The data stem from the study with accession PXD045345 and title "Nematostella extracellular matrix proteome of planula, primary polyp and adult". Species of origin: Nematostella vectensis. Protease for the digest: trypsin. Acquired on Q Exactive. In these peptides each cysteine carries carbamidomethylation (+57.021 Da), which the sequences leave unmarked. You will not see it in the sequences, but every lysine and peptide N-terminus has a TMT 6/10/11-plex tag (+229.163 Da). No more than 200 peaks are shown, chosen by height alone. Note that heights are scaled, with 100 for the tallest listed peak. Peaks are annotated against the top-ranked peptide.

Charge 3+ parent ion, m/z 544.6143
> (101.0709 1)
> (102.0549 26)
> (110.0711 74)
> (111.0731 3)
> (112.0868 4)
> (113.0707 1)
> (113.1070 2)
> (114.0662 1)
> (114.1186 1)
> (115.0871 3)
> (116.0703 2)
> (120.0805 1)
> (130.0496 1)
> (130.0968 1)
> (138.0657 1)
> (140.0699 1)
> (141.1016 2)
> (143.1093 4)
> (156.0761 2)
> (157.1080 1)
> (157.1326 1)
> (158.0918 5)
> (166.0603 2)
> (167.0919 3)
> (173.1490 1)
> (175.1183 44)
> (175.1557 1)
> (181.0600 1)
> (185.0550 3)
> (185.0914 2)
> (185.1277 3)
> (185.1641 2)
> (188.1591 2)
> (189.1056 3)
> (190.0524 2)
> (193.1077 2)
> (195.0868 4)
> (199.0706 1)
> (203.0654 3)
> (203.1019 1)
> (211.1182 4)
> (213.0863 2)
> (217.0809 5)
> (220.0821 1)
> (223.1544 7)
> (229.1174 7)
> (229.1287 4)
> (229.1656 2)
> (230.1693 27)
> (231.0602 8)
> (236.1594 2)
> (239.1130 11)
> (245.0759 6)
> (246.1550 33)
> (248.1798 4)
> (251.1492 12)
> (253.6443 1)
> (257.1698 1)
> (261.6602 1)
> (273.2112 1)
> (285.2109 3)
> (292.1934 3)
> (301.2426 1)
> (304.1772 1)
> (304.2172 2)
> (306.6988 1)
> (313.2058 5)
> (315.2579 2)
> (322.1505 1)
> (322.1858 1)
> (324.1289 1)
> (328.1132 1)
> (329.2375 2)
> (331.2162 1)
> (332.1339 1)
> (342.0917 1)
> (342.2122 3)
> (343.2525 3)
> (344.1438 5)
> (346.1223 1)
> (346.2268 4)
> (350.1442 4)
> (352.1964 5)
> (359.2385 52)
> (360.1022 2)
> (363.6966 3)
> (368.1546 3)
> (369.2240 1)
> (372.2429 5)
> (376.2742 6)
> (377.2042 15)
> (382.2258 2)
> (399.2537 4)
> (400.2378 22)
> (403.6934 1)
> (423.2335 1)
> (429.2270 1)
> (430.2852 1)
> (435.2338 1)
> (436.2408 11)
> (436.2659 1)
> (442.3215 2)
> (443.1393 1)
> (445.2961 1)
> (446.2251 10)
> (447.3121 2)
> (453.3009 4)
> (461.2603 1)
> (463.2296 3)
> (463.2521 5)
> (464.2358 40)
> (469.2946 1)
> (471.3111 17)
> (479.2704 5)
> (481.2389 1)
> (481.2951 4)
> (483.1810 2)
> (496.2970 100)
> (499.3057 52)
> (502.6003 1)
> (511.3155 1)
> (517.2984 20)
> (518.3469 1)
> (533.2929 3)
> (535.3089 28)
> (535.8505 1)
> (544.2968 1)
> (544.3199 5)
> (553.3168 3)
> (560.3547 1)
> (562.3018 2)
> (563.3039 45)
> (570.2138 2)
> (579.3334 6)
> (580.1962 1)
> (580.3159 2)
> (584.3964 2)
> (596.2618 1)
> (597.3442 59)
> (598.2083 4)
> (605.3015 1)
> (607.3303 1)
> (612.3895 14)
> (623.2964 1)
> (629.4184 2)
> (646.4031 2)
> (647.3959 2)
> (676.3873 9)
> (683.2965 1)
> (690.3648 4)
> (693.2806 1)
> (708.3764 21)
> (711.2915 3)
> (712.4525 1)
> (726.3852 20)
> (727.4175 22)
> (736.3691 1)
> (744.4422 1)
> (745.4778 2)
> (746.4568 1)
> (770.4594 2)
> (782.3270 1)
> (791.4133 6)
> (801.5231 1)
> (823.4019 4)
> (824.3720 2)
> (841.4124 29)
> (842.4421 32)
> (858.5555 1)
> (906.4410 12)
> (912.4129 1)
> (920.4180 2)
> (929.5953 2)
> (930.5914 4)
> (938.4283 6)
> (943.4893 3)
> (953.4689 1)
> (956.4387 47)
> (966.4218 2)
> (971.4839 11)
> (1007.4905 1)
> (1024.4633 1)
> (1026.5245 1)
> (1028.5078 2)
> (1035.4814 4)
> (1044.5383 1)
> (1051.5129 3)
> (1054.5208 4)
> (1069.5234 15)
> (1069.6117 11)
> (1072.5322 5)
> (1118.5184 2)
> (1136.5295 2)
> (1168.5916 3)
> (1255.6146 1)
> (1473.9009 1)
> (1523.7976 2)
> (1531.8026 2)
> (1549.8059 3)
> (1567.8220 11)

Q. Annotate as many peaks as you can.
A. 102.0549 -> imm E; 110.0711 -> imm H; 111.0731 -> imm H iso1; 112.0868 -> imm R-NH3; 157.1080 -> y1-H2O; 157.1326 -> internal LA-CO; 158.0918 -> y1-NH3; 175.1183 -> y1; 185.1277 -> internal LA; 203.0654 -> internal DD-CO; 211.1182 -> internal TH-CO; 217.0809 -> internal DE-CO; 223.1544 -> internal HL-CO; 229.1174 -> internal ID; 229.1287 -> y2-NH3; 230.1693 -> whole tag; 231.0602 -> internal DD; 239.1130 -> internal TH; 245.0759 -> internal DE; 246.1550 -> y2; 251.1492 -> internal HL; 322.1858 -> internal HLA; 328.1132 -> internal DET-H2O; 342.0917 -> internal DDE-H2O; 342.2122 -> y3-NH3; 344.1438 -> internal IDD; 346.1223 -> internal DET; 350.1442 -> internal ETH-H2O; 352.1964 -> internal THL; 359.2385 -> y3; 360.1022 -> internal DDE; 363.6966 -> y6++; 368.1546 -> internal ETH; 377.2042 -> b1; 400.2378 -> b2-CH4SO; 423.2335 -> internal THLA; 436.2408 -> a2; 446.2251 -> b2-H2O; 464.2358 -> b2; 479.2704 -> y4-NH3; 481.2389 -> internal ETHL; 483.1810 -> internal DETH; 496.2970 -> y4; 499.3057 -> b3-CH4SO; 535.3089 -> a3; 563.3039 -> b3; 579.3334 -> y5-H2O; 580.3159 -> y5-NH3; 597.3442 -> y5; 612.3895 -> b4-CH4SO; 676.3873 -> b4; 708.3764 -> y6-H2O; 726.3852 -> y6; 727.4175 -> b5-CH4SO; 791.4133 -> b5; 823.4019 -> y7-H2O; 841.4124 -> y7; 842.4421 -> b6-CH4SO; 906.4410 -> b6; 938.4283 -> y8-H2O; 956.4387 -> y8; 971.4839 -> b7-CH4SO; 1007.4905 -> a7; 1035.4814 -> b7; 1051.5129 -> y9-H2O; 1069.5234 -> y9; 1072.5322 -> b8-CH4SO; 1118.5184 -> b8-H2O; 1136.5295 -> b8; 1168.5916 -> y10; 1255.6146 -> y11

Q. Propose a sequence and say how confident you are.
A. M[Oxidation]SVIDDETHLAR (high)

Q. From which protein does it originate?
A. Band 7 domain-containing protein (NEMVEDRAFT_v1g140391, A7T0H4), residues 243 to 254; it is shared, with other genes numbering 1.

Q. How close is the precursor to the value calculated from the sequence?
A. +1.4 ppm, based on a calculated m/z of 544.6135.